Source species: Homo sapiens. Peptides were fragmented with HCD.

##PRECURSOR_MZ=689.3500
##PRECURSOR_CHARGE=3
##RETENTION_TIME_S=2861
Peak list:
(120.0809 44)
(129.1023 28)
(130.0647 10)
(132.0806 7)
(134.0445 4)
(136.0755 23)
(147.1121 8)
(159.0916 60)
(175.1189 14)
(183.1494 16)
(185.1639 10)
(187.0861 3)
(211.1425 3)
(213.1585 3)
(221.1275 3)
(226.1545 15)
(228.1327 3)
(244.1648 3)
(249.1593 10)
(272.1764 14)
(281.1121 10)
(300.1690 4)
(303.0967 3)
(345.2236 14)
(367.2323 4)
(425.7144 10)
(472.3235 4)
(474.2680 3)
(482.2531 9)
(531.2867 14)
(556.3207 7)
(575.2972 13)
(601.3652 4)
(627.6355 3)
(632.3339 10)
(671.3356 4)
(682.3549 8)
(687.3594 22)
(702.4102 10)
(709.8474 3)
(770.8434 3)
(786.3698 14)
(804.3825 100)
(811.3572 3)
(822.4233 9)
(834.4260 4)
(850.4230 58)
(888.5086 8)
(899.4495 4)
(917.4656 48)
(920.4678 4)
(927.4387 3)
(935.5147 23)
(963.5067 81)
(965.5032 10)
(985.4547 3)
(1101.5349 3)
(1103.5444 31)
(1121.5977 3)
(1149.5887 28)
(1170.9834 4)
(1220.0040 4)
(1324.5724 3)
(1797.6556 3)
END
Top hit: EKVQAMYIWIDGTGEGLR
Confidence: tentative
Alternative assignments: KEVQAMYIWIDGTGEGLR - doubtful
The order of two neighbouring residues is in doubt.
Observed mass: 2065.028 Da
Interpreted peaks, assuming the first: y8 (804.3825), b8 (963.5067), imm(W) (159.0916), b7 (850.4230), y9 (917.4656), y10 (1103.5444), b9 (1149.5887), imm(Y) (136.0755), b6 (687.3594), y5 (531.2867), int(IW-CO) (272.1764), y3 (345.2236), y1 (175.1189), y8-H2O (786.3698), b9++ (575.2972), y6 (632.3339), b7++ (425.7144), a7 (822.4233), b8++ (482.2531), y7-H2O (671.3356), int(IW) (300.1690), y9-H2O (899.4495), int(VQ) (228.1327), y4 (474.2680)